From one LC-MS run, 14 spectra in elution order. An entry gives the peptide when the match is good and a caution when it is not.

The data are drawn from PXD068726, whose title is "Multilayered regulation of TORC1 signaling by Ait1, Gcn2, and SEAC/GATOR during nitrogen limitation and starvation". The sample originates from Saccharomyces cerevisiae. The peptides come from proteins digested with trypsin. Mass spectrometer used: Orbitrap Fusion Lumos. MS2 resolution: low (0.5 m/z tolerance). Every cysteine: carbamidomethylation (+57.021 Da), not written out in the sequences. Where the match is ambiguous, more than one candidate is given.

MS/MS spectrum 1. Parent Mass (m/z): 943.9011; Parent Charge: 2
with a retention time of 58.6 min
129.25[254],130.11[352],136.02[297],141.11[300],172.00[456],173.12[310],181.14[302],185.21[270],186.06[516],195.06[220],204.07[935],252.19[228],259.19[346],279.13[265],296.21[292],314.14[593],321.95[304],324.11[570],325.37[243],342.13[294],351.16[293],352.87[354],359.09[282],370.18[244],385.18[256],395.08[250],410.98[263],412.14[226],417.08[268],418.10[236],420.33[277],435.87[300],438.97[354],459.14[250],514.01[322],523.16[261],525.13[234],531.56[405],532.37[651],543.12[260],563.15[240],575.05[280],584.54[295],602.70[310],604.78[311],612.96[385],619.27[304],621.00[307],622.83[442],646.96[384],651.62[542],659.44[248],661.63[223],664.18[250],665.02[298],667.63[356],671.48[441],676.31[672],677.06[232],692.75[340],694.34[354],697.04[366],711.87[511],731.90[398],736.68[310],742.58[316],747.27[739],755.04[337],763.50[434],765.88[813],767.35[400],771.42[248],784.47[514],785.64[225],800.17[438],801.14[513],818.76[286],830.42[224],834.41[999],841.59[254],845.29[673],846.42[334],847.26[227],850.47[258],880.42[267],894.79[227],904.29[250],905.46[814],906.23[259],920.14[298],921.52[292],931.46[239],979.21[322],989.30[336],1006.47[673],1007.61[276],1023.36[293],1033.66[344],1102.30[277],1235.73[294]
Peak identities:
204.07: y2
532.37: y5
619.27: y6
676.31: y7
747.27: y8
834.41: y9
905.46: y10
1006.47: y11
1235.73: y13
172.00: b2
259.19: b3
342.13: b4-H3PO4
1007.61: y11 isotope
Rank 1: NGST[Phospho]PDTQTASAGSDNVGK
Match probability: 0.90
Alternatives: NGS[Phospho]TPDTQTASAGSDNVGK (0.05)
The site of the modification is ambiguous.

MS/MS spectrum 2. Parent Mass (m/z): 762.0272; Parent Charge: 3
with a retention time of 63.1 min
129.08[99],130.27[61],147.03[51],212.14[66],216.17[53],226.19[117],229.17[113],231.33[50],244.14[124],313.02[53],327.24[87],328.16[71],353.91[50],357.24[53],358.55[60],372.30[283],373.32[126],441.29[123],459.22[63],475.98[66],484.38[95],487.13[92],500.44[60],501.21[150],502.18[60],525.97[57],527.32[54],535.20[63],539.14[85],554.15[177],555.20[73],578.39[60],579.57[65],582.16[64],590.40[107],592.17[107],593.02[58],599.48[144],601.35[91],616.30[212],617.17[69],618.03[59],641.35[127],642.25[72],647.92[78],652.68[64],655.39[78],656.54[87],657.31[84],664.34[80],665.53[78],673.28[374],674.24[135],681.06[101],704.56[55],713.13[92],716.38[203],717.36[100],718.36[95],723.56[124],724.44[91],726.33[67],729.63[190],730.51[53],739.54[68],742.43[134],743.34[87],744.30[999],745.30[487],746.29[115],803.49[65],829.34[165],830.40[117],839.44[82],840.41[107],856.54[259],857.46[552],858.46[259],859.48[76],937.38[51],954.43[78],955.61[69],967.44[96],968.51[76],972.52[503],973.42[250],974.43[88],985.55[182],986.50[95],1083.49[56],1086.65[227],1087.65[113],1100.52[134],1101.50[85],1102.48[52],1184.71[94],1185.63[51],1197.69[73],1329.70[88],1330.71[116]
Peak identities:
147.03: y1
372.30: y3
539.14: y4
739.54: y6
840.41: y7
1083.49: y9
1184.71: y10
501.21: b5
616.30: b6
673.28: b7
744.30: b8
857.46: b9
972.52: b10
1100.52: b11
601.35: b12++
1330.71: b13
441.29: y4-H3PO4
641.35: y6-H3PO4
742.43: y7-H3PO4
856.54: y8-H3PO4
985.55: y9-H3PO4
1086.65: y10-H3PO4
647.92: y11-H2O++
1329.70: y12-H3PO4
655.39: b7-H2O
726.33: b8-H2O
839.44: b9-H2O
716.38: a8
129.08: y1-H2O or a1
729.63: precursor-H3PO4+++
502.18: b5 isotope
617.17: b6 isotope
674.24: b7 isotope
745.30: b8 isotope
858.46: b9 isotope
973.42: b10 isotope
986.50: y9-H3PO4 isotope
1087.65: y10-H3PO4 isotope
1101.50: b11 isotope
1185.63: y10 isotope
Rank 1: RTAGDDGALDQTENTSIS[Phospho]PKK
Match probability: 0.99

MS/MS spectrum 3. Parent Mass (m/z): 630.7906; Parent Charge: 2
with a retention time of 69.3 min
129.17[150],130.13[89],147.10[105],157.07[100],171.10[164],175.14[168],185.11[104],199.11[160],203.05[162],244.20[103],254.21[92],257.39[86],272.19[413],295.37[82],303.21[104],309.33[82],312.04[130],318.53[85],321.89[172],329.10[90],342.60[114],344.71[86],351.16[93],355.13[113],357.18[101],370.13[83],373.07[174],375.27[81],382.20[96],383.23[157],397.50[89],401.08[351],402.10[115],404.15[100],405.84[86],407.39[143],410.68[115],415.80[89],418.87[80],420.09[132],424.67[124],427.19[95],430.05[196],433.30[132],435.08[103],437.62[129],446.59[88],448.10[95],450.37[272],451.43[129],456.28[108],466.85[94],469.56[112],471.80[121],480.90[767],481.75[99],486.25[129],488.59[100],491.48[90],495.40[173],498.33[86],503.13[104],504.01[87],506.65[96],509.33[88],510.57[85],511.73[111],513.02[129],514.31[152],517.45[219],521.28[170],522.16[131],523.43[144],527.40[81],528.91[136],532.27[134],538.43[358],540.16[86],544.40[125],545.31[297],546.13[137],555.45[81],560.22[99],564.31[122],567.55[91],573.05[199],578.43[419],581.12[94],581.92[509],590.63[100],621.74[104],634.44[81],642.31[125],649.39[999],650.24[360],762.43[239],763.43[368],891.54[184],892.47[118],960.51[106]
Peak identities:
147.10: y1
303.21: y2
450.37: y3
578.43: y4
649.39: y5
762.43: y6
891.54: y7
203.05: b2
370.13: b3
129.17: y1-H2O
433.30: y3-NH3
960.51: y8-H3PO4
480.90: y8-H3PO4++
538.43: y9-H3PO4++
185.11: b2-H2O
272.19: b3-H3PO4
401.08: b4-H3PO4
514.31: b5-H3PO4
175.14: a2
581.92: precursor-H3PO4++
621.74: precursor-H2O++
402.10: b4-H3PO4 isotope
650.24: y5 isotope
892.47: y7 isotope
Rank 1: SDS[Phospho]EIAQFRK
Match probability: 0.98

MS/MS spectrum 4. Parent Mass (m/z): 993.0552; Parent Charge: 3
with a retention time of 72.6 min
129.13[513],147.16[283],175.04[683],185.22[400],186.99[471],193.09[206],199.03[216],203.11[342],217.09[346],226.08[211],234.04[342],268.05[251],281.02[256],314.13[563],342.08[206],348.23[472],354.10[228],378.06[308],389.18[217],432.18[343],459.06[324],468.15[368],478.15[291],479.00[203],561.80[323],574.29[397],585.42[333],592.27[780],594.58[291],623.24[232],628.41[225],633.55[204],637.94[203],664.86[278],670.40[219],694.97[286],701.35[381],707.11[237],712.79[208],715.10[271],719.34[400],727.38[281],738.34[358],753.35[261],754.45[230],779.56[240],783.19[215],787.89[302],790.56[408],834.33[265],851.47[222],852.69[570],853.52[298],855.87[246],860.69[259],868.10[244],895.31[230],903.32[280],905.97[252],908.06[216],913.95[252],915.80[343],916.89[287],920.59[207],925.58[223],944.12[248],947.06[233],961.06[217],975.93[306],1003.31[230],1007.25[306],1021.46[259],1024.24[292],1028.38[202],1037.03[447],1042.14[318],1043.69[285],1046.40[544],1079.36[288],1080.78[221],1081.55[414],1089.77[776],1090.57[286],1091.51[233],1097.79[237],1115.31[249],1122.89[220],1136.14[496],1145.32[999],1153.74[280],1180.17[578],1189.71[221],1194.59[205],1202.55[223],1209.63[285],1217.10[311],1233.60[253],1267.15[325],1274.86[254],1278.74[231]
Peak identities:
147.16: y1
234.04: y2
348.23: y3
592.27: y5
203.11: b2
389.18: b4
574.29: b6
715.10: b13++
913.95: b16++
1024.24: b18++
1136.14: b20++
129.13: y1-H2O
1209.63: y11-H3PO4
1153.74: y20-H3PO4++
1043.69: b19-H2O++
175.04: a2
Rank 1: DSEGNAQSEEEHDLERGYGS[Phospho]DDENSK
Match probability: 0.95

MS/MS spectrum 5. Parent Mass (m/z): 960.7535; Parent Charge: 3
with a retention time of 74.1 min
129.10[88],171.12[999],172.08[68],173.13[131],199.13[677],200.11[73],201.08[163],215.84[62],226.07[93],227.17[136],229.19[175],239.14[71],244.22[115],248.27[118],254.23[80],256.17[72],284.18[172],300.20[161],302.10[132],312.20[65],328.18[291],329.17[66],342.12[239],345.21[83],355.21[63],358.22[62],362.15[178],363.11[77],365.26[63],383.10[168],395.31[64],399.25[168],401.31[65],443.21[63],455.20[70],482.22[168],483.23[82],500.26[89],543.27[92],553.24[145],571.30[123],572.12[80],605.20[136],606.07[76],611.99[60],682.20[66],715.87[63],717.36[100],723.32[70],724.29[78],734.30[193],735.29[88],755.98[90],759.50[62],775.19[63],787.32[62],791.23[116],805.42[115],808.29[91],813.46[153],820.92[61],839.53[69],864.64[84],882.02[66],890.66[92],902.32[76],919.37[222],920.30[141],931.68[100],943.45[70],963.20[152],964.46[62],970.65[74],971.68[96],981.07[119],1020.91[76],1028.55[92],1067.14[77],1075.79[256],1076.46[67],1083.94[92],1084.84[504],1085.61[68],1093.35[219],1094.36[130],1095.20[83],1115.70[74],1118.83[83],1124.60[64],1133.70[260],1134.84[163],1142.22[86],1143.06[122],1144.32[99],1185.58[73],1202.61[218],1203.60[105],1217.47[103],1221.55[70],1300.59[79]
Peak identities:
248.27: y2
362.15: y3
605.20: y5
734.30: y6
805.42: y7
919.37: y8
1300.59: y11
199.13: b2
328.18: b3
399.25: b4
500.26: b5
129.10: y1-H2O
787.32: y7-H2O
902.32: y8-NH3
1202.61: y11-H3PO4
482.22: b5-H2O
171.12: a2
300.20: a3
813.46: y14-H3PO4++ or a8
735.29: y6 isotope
920.30: y8 isotope
1203.60: y11-H3PO4 isotope
Rank 1: VVEATPEDGTASS[Phospho]QKS[Phospho]TINAENENTK
Match probability: 0.55
Alternatives: VVEATPEDGTASS[Phospho]QKST[Phospho]INAENENTK (0.15); VVEATPEDGTAS[Phospho]SQKS[Phospho]TINAENENTK (0.10); VVEATPEDGT[Phospho]ASSQKS[Phospho]TINAENENTK (0.10)
The site of the modification is ambiguous.

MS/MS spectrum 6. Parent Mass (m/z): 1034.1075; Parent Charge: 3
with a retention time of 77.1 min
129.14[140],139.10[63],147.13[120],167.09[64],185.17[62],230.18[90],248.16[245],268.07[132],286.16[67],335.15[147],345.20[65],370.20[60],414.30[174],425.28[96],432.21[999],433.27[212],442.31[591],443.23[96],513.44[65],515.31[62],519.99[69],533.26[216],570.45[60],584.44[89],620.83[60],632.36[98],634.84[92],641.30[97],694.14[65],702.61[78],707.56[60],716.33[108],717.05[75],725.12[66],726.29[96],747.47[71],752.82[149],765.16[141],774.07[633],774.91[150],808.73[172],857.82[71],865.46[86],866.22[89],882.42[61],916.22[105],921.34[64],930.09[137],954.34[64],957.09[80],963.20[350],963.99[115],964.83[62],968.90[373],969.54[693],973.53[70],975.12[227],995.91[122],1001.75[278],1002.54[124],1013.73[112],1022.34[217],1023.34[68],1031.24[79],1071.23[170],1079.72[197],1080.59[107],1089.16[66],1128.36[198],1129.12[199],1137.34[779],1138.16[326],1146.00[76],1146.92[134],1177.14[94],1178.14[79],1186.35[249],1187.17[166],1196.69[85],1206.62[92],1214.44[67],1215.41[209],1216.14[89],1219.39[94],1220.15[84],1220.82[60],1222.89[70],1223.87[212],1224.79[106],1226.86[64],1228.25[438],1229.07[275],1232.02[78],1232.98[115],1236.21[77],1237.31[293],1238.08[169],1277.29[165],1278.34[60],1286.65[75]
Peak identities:
147.13: y1
248.16: y2
335.15: y3
432.21: y4
533.26: y5
632.36: y6
747.47: y7
442.31: b4
513.44: b5
641.30: b6
882.42: b8
519.99: b9++
584.44: b10++
634.84: b11++
716.33: b12++
774.07: b13++
230.18: y2-H2O
515.31: y5-H2O
425.28: b4-NH3
808.73: b14-H3PO4++
930.09: b16-H3PO4++
1013.73: b17-H3PO4++
1071.23: b18-H3PO4++
1128.36: b19-H3PO4++
129.14: a1 or y1-H2O
414.30: y4-H2O or a4
865.46: b15-H3PO4++ or b8-NH3
1001.75: precursor-H3PO4+++
433.27: y4 isotope
443.23: b4 isotope
Rank 1: RVADAQIQRETYDS[Phospho]NES[Phospho]DDDVTPSTK
Match probability: 0.95

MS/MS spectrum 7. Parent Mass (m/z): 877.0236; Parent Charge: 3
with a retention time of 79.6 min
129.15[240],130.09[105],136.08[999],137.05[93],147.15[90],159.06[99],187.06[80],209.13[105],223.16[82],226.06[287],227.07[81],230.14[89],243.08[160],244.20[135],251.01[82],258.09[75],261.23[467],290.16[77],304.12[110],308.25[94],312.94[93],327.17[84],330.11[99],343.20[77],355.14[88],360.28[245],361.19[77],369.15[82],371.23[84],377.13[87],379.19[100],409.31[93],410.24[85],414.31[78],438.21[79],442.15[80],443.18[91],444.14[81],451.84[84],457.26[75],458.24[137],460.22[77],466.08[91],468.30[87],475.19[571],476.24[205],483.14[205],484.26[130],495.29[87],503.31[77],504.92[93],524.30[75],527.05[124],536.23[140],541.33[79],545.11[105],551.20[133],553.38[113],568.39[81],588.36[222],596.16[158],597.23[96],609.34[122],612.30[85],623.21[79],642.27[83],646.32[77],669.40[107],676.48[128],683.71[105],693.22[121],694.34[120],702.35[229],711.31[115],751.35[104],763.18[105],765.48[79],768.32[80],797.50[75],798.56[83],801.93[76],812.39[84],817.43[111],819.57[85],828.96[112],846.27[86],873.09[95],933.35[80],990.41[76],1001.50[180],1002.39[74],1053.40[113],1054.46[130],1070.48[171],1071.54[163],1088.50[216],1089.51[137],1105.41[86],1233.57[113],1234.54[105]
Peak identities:
147.15: y1
261.23: y2
360.28: y3
475.19: y4
588.36: y5
702.35: y6
817.43: y7
159.06: b2
379.19: b4
129.15: y1-H2O
343.20: y3-NH3
457.26: y4-H2O
458.24: y4-NH3
1001.50: y9-H3PO4
1088.50: y10-H3PO4
304.12: b3-H2O
438.21: a5
495.29: a6
136.08: Y immonium
476.24: y4 isotope
1002.39: y9-H3PO4 isotope
1089.51: y10-H3PO4 isotope
Rank 1: ASYGSGGNSQNQEYSS[Phospho]DDNIDVNK
Match probability: 0.55
Alternatives: ASYGSGGNSQNQEYS[Phospho]SDDNIDVNK (0.20); ASYGSGGNS[Phospho]QNQEYSSDDNIDVNK (0.15); ASYGS[Phospho]GGNSQNQEYSSDDNIDVNK (0.05)
The site of the modification is ambiguous.

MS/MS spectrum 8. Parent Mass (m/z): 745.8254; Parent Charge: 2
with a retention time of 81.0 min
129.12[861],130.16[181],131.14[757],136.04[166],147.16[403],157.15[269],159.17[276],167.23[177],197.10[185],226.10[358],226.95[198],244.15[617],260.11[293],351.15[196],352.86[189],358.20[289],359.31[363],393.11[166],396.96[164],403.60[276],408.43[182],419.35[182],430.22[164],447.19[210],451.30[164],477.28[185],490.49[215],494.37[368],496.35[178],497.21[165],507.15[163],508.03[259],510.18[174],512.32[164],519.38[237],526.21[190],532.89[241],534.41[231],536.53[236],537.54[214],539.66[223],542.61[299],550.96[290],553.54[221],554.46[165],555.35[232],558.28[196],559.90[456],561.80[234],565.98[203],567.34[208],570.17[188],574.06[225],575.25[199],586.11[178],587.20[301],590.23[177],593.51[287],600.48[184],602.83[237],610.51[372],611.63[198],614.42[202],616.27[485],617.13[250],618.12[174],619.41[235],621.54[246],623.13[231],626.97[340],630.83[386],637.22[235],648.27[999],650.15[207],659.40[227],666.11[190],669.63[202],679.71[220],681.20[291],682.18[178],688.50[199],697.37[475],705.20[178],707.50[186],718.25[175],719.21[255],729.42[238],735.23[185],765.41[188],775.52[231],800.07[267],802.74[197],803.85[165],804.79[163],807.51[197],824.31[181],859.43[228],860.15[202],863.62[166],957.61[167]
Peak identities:
147.16: y1
260.11: y2
359.31: y3
496.35: y4
610.51: y5
159.17: b2
616.27: b11++
129.12: y1-H2O
131.14: a2
611.63: y5 isotope
Rank 1: SASS[Phospho]SS[Phospho]TINHVLK
Match probability: 0.20
Alternatives: SAS[Phospho]SSS[Phospho]TINHVLK (0.15); S[Phospho]ASSSS[Phospho]TINHVLK (0.15); SASS[Phospho]S[Phospho]STINHVLK (0.15); something else (0.35)
The site of the modification is ambiguous.

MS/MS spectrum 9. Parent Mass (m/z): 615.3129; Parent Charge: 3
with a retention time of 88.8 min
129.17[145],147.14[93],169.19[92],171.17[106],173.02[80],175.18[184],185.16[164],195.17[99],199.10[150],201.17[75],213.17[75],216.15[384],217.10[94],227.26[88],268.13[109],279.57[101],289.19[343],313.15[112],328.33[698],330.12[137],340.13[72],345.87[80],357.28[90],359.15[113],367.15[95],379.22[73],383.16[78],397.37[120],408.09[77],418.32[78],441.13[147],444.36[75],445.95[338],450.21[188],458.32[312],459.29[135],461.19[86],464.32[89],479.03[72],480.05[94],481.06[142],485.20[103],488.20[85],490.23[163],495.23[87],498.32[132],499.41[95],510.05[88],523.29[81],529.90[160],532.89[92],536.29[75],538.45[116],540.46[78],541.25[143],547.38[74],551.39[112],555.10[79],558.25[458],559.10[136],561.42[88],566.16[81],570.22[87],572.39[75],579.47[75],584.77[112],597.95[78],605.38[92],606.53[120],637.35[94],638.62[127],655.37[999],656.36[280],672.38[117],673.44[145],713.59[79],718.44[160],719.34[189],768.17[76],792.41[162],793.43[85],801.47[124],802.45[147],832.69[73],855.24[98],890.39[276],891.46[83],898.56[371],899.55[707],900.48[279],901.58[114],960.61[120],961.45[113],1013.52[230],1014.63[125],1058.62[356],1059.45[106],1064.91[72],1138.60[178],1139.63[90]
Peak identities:
175.18: y1
289.19: y2
461.19: y4
558.25: y5
655.37: y6
328.33: y6++
227.26: b2
718.44: b6
890.39: b8
445.95: b8++
495.23: b9++
541.25: y5-NH3
637.35: y6-H2O
529.90: b10-H2O++
559.10: y5 isotope
656.36: y6 isotope
891.46: b8 isotope
Rank 1: LLRS[Phospho]PAGDVSLPPGDNR
Match probability: 0.99

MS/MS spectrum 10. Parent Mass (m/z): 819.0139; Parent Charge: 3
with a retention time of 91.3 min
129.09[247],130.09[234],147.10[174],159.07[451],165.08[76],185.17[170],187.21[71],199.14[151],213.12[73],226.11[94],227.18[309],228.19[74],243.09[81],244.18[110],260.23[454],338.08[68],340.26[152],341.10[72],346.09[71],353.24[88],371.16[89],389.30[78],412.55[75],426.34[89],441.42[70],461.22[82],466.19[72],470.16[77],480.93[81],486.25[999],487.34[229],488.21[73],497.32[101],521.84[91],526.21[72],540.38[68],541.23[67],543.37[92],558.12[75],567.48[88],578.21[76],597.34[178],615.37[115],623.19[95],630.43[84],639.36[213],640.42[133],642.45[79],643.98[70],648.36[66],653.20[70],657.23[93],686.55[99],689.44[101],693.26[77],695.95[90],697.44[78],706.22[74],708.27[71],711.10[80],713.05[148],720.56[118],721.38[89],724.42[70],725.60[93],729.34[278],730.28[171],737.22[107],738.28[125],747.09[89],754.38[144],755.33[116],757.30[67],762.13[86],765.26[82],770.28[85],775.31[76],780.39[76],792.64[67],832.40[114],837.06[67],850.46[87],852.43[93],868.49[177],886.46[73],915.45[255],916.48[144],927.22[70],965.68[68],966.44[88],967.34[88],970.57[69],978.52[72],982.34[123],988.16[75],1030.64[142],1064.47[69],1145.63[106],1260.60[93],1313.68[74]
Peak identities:
147.10: y1
260.23: y2
389.30: y3
486.25: y4
615.37: y5
729.34: y6
915.45: y7
1145.63: y9
1260.60: y10
623.19: b5
737.22: b6
852.43: b7
129.09: y1-H2O
597.34: y5-H2O
639.36: b6-H3PO4
754.38: b7-H3PO4
868.49: b8-H3PO4
966.44: b8 or y16++
159.07: W immonium
487.34: y4 isotope
730.28: y6 isotope
916.48: y7 isotope
Rank 1: ISS[Phospho]RVNDNNDDDDWNEPELK
Match probability: 0.50
Alternatives: IS[Phospho]SRVNDNNDDDDWNEPELK (0.50)
The site of the modification is ambiguous.

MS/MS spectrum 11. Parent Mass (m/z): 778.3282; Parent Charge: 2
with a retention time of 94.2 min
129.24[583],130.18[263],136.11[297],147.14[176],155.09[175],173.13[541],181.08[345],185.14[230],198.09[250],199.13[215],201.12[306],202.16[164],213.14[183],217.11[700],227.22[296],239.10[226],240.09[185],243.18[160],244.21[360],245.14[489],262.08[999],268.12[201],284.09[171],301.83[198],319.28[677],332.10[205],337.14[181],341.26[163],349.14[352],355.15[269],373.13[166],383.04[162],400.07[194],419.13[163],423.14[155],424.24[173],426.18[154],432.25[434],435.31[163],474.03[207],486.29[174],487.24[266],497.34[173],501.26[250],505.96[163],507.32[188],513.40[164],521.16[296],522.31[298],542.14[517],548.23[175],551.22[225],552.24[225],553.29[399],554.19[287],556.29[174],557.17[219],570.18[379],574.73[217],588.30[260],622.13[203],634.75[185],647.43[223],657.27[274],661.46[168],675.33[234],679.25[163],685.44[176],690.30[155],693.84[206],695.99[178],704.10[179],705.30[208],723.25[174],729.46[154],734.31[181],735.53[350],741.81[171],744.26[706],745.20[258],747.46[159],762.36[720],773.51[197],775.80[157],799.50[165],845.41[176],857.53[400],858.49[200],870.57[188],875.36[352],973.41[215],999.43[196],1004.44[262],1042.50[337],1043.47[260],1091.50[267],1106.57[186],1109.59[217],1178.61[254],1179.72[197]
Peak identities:
147.14: y1
319.28: y3
432.25: y4
973.41: y9
487.24: y9++
349.14: b3
501.26: y5-H3PO4
588.30: y6-H3PO4
675.33: y7-H3PO4
762.36: y8-H3PO4
875.36: y9-H3PO4
1109.59: y11-H3PO4
332.10: b3-NH3
419.13: b4-NH3
679.25: b6-NH3
245.14: b2-NH3 or y2-NH3
262.08: b2 or y2
729.46: precursor-H3PO4++
Rank 1: M[Oxidation]NSSFLSSSS[Phospho]IGDK
Match probability: 0.60
Alternatives: M[Oxidation]NSSFLSSS[Phospho]SIGDK (0.20); M[Oxidation]NSSFLSS[Phospho]SSIGDK (0.15)
The site of the modification is ambiguous.

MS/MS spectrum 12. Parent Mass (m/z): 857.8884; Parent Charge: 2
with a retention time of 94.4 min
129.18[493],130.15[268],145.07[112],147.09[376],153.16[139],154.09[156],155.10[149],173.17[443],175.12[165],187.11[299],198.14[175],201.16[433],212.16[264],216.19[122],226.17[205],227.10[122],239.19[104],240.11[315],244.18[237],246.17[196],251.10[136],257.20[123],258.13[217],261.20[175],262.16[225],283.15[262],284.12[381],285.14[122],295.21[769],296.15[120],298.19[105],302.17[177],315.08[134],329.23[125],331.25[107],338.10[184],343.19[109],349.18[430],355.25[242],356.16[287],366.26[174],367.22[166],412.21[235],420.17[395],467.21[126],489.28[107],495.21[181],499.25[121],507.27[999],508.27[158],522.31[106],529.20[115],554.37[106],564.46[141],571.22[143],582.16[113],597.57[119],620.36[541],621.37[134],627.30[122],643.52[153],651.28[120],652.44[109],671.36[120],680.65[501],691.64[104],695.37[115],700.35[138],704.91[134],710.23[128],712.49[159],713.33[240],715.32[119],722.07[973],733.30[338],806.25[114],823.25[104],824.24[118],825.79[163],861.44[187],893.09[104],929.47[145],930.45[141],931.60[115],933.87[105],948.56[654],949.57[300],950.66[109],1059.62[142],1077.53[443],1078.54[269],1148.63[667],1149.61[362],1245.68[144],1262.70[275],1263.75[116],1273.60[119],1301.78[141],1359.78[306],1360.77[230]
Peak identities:
262.16: y2
349.18: y3
420.17: y4
507.27: y5
620.36: y6
733.30: y7
861.44: y8
948.56: y9
1077.53: y10
1148.63: y11
1262.70: y12
1359.78: y13
680.65: y13++
175.12: b2
356.16: b3
129.18: y1-H2O
244.18: y2-H2O
489.28: y5-H2O
722.07: y14-H3PO4++
258.13: b3-H3PO4
338.10: b3-H2O
355.25: b4-H3PO4
147.09: a2 or y1
508.27: y5 isotope
621.37: y6 isotope
949.57: y9 isotope
1078.54: y10 isotope
1149.61: y11 isotope
1263.75: y12 isotope
1360.77: y13 isotope
Rank 1: SST[Phospho]PNAESQLLSASDK
Match probability: 0.85
Alternatives: S[Phospho]STPNAESQLLSASDK (0.10); SS[Phospho]TPNAESQLLSASDK (0.05)
The site of the modification is ambiguous.

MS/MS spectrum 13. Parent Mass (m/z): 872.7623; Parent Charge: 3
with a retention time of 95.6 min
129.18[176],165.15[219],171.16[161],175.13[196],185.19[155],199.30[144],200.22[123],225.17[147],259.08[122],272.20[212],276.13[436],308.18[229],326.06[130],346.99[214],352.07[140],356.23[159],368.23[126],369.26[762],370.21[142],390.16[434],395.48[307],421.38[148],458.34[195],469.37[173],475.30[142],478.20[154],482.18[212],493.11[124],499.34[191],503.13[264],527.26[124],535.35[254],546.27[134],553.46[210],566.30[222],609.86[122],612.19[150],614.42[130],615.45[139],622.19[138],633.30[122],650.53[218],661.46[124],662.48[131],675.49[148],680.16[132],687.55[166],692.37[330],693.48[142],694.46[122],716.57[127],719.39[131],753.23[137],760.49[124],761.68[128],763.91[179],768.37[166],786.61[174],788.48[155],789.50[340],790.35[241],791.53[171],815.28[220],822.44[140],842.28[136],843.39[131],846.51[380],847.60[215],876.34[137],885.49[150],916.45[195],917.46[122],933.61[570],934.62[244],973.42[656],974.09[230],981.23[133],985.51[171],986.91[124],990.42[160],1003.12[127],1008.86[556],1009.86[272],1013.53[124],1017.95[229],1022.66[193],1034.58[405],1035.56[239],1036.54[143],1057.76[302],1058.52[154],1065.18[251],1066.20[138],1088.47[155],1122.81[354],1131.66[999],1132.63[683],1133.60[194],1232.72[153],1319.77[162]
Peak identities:
175.13: y1
272.20: y2
369.26: y3
482.18: y4
692.37: y6
789.50: y7
395.48: y7++
846.51: y8
933.61: y9
1034.58: y10
1131.66: y11
1232.72: y12
973.42: y18++
1057.76: y20++
276.13: b2
390.16: b3
1088.47: b10
842.28: b15++
1065.18: y21-H3PO4++
259.08: b2-NH3
546.27: a5
370.21: y3 isotope
693.48: y6 isotope
847.60: y8 isotope
934.62: y9 isotope
1035.56: y10 isotope
1132.63: y11 isotope
Rank 1: M[Oxidation]QNIAPSRSSES[Phospho]TPTSGPPLLPPR
Match probability: 0.25
Alternatives: M[Oxidation]QNIAPSRS[Phospho]SESTPTSGPPLLPPR (0.25); M[Oxidation]QNIAPSRSS[Phospho]ESTPTSGPPLLPPR (0.20); M[Oxidation]QNIAPS[Phospho]RSSESTPTSGPPLLPPR (0.15); something else (0.15)
The site of the modification is ambiguous.

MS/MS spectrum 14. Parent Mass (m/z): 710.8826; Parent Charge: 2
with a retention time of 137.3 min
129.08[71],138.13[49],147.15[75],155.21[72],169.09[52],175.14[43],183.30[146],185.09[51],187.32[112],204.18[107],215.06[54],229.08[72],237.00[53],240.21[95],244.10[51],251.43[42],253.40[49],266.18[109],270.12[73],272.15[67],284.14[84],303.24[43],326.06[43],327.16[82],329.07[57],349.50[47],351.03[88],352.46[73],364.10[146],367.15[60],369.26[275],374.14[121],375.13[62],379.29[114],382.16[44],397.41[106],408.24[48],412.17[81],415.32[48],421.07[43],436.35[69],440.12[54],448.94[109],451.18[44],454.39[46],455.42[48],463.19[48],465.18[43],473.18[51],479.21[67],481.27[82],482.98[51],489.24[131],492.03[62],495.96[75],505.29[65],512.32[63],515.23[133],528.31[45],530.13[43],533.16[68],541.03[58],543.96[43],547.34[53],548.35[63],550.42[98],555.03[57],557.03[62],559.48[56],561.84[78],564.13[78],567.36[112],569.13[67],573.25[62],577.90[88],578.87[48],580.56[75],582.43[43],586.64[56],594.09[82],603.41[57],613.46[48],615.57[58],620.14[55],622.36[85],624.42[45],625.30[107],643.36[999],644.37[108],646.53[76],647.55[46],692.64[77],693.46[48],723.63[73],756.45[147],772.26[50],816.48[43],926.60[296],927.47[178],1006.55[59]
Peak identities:
147.15: y1
204.18: y2
374.14: y4
489.24: y5
643.36: y7
756.45: y8
926.60: y10
382.16: b3
129.08: y1-H2O
528.31: y6-H2O
625.30: y7-H2O
284.14: b3-H3PO4
364.10: b3-H2O
397.41: b4-H3PO4
454.39: b5-H3PO4
567.36: b6-H3PO4
1006.55: b11-H3PO4
644.37: y7 isotope
927.47: y10 isotope
Rank 1: S[Phospho]LTIGLIPGDGIGK
Match probability: 0.80
Alternatives: SLT[Phospho]IGLIPGDGIGK (0.20)
The site of the modification is ambiguous.